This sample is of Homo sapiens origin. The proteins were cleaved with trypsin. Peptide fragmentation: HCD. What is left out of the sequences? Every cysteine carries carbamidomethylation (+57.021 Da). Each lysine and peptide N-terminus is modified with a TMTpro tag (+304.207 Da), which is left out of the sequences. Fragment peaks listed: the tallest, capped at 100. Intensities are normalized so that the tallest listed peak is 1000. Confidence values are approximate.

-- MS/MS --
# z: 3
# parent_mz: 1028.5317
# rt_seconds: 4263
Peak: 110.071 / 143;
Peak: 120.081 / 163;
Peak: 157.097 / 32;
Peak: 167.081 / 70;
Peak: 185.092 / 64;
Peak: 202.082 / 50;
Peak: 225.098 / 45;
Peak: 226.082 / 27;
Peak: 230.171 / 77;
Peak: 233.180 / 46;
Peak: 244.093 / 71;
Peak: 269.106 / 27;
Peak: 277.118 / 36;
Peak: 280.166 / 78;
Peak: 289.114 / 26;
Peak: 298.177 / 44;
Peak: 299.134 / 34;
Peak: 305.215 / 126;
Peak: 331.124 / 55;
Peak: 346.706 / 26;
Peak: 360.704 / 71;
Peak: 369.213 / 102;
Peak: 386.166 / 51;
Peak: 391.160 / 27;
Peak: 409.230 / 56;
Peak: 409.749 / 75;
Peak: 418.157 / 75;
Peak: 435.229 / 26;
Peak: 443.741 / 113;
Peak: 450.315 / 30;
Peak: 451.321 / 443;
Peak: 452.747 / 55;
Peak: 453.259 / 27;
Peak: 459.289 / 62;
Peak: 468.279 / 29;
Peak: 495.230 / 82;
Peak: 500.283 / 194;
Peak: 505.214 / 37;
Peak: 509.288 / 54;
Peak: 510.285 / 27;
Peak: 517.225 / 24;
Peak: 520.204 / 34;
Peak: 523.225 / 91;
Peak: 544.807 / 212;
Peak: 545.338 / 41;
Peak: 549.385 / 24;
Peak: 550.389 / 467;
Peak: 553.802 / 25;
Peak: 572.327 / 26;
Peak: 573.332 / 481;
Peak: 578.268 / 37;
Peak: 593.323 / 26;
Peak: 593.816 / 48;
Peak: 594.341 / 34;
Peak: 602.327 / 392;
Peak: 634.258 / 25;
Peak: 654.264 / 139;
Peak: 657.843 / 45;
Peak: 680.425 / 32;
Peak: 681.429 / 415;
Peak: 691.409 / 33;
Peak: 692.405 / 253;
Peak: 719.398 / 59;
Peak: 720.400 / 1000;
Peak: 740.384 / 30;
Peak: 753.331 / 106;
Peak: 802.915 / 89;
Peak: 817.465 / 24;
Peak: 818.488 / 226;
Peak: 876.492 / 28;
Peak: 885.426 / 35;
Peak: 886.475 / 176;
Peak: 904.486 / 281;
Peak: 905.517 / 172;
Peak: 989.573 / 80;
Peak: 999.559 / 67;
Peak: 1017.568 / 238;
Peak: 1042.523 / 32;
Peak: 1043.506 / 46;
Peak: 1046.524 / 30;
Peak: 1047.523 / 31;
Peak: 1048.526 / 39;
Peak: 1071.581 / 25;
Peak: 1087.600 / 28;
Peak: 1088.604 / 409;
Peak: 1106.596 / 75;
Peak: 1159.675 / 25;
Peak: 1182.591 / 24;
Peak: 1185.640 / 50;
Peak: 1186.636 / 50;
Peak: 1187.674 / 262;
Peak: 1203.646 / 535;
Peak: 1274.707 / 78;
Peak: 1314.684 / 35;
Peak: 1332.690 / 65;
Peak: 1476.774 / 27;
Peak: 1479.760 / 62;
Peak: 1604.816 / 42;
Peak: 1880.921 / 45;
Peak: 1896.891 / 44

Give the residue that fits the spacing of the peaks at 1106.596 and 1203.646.
Gap: 97.050 | Match: proline (P) | Residue mass: 97.053

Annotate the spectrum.
451.32 is y1+, 550.39 is y2+, 681.43 is y3+, 818.49 is y4+, 409.75 is y4++, 905.52 is y5+, 453.26 is y5++, 510.29 is y6++, 1106.60 is y7+, 553.80 is y7++, 1203.65 is y8+, 602.33 is y8++, 1332.69 is y9+, 1479.76 is y10+, 740.38 is y10++, 1182.59 is y19++, 459.29 is b2+, 573.33 is b3+, 720.40 is b4+, 904.49 is b6+, 1017.57 is b7+, 1088.60 is b8+, 1187.67 is b9+, 1274.71 is b10+, 1604.82 is b13+, 1880.92 is b15+, 1185.64 is y8-H2O+, 593.32 is y8-H2O++, 593.82 is y8-NH3++, 1314.68 is y9-H2O+, 657.84 is y9-H2O++, 886.48 is b6-H2O+, 999.56 is b7-H2O+, 1071.58 is b8-NH3+, 545.34 is a3+, 692.41 is a4+, 876.49 is a6+, 989.57 is a7+, 1159.68 is a9+, 157.10 is internal PS-CO, 167.08 is internal PS-H2O, 185.09 is internal PS, 202.08 is internal SN, 225.10 is internal SH, 226.08 is internal NE-H2O, 244.09 is internal NE, 269.11 is internal HM, 277.12 is internal EF, 280.17 is internal PSL-H2O, 289.11 is internal SSN, 298.18 is internal PSL, 299.13 is internal PSN, 331.12 is internal SNE, 369.21 is internal PSLA, 386.17 is internal PSNS, 391.16 is internal NEF, 418.16 is internal SSNE, 468.28 is internal PSLAV, 520.20 is internal NEFE, 523.23 is internal PSNSH, 654.26 is internal PSNSHM, 110.07 is immonium H, 120.08 is immonium F, 305.22 is whole tag, 1186.64 is y8-H2O+ iso1

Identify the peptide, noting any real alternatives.
PGNFPSLAVSSNEFEPSNSHMVK [secure, 99%]